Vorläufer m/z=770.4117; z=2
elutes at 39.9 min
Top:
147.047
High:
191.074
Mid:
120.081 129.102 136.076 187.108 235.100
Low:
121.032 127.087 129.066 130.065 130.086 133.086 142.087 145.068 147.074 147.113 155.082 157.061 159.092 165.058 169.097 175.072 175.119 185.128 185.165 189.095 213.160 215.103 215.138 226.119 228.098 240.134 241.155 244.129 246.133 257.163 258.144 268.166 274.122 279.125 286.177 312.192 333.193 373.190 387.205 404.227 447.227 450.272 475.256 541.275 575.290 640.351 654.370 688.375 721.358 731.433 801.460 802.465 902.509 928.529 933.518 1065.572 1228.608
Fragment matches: 175.119 [y1], 447.227 [y4], 575.290 [y6], 688.375 [y7], 801.460 [y8], 902.509 [y9], 1065.572 [y10], 142.087 [b1], 241.155 [b2], 312.192 [b3], 475.256 [b4], 721.358 [b6-H2O], 213.160 [a2], 136.076 [immonium Y]
What it could be: {"[+27.9949]-LVAYYTLIGASGQR": "90%"}
Modifications: formylation on the N-terminus; Monoisotopic mass: 1538.8093 Da; Mass error: -0.3 ppm; Bond coverage: 10 of 13; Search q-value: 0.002; Protein: Complement C3 (C3, P01024); Residues: 531-544; Observed mass: 1538.809 Da; Order taken from the database: G9-A10, S11-Q13

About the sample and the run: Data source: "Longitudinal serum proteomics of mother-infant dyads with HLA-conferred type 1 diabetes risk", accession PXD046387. The sample material stems from Homo sapiens. The sample: material: serum; clinical group: HLA-conferred type 1 diabetes risk; time: time of delivery. Enzymatic digestion was performed using trypsin. Instrument: Q Exactive HF (fragmentation by HCD).